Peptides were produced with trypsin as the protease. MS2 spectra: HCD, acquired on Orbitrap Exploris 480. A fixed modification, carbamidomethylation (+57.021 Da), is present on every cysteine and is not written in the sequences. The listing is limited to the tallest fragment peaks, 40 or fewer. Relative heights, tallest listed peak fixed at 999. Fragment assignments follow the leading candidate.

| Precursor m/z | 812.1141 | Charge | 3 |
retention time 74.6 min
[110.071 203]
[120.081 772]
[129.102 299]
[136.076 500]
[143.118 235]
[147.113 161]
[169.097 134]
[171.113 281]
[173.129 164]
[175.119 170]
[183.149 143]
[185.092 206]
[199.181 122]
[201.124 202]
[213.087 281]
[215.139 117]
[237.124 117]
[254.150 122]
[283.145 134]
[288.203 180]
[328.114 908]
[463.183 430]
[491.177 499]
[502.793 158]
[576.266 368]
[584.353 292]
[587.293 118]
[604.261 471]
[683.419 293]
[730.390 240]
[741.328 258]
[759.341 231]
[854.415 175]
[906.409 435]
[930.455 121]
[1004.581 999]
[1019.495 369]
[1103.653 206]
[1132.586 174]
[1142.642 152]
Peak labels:
* 147.113 = y1
* 1004.581 = y9
* 502.793 = y9++
* 1103.653 = y10
* 171.113 = b2
* 129.102 = y1-H2O
* 254.150 = b3-H2O
* 143.118 = a2
* 120.081 = F immonium
* 136.076 = Y immonium
Assignment: VATYGIVGDLNEVVPALTAEFKK
Probability correct: 0.60
Not ruled out: none of these (prob. 0.40)
Neutral mass: 2433.320 Da